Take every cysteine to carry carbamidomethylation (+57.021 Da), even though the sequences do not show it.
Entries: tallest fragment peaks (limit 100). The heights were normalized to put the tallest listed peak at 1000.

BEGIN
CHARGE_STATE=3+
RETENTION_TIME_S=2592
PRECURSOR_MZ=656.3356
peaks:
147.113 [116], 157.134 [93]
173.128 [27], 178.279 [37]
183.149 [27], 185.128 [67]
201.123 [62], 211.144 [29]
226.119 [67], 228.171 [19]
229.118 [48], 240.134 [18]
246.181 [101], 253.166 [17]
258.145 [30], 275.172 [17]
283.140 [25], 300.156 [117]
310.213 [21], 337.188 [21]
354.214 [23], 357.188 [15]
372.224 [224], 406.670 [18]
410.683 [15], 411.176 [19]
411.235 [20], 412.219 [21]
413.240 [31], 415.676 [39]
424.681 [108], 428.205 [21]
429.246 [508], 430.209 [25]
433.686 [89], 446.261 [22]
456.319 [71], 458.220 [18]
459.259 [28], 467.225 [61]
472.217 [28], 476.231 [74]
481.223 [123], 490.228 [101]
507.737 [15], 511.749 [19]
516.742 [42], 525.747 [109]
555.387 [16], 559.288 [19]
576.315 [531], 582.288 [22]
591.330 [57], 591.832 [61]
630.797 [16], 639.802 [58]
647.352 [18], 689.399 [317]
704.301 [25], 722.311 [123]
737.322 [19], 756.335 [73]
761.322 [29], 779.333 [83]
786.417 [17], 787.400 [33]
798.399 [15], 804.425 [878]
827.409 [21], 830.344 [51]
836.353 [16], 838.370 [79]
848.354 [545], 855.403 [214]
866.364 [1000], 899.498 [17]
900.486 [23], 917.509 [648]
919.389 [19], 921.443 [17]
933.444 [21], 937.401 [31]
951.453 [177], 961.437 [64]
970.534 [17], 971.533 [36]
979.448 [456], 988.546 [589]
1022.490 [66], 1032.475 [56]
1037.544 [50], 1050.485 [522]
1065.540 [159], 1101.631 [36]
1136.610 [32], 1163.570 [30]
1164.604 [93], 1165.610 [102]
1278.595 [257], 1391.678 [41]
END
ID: EARYSDGSIALDIFGPQK
P(correct): 99%
Also possible: none
Modified residues: none
Mass error: +2.7 ppm
Explained intensity: 83%
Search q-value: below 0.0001
Protein match: Tyrosine-protein phosphatase non-receptor type 13 (PTPN13, Q12923)
Species: Homo sapiens
Order taken from the database: E1-R3, Y4-D6
Fragment matches: y1 = 147.113 | y2 = 275.172 | y3 = 372.224 | y4 = 429.246 | y5 = 576.315 | y6 = 689.399 | y7 = 804.425 | y8 = 917.509 | y8^2 = 459.259 | y9 = 988.546 | y10 = 1101.631 | b3 = 357.188 | b6 = 722.311 | b7 = 779.333 | b8 = 866.364 | b8^2 = 433.686 | b9 = 979.448 | b9^2 = 490.228 | b10 = 1050.485 | b10^2 = 525.747 | b11 = 1163.570 | b11^2 = 582.288 | b12 = 1278.595 | b12^2 = 639.802 | b13 = 1391.678 | y2-NH3 = 258.145 | y3-H2O = 354.214 | y4-H2O = 411.235 | y4-NH3 = 412.219 | y5-NH3 = 559.288 | y7-H2O = 786.417 | y7-NH3 = 787.400 | y8-H2O = 899.498 | y8-NH3 = 900.486 | y9-H2O = 970.534 | b6-H2O = 704.301 | b7-H2O = 761.322 | b8-H2O = 848.354 | b8-H2O^2 = 424.681 | b9-H2O = 961.437 | b9-H2O^2 = 481.223 | b10-H2O = 1032.475 | b10-H2O^2 = 516.742 | b12-H2O^2 = 630.797 | a8 = 838.370 | a9 = 951.453 | a10 = 1022.490 | internal-IA-CO = 157.134 | internal-SI-CO = 173.128 | internal-IA = 185.128 | internal-SI = 201.123 | internal-PQ = 226.119 | internal-LD = 229.118 | internal-GPQ = 283.140 | internal-ALD = 300.156 | internal-IALD = 413.240 | internal-FGPQ = 430.209

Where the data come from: Organisms in this study: Homo sapiens and Mus musculus. Recorded for this sample: genotype: JMJD5 wild type. Proteolysis was carried out with trypsin. Spectra were acquired by HCD fragmentation; the instrument was Orbitrap Fusion Lumos.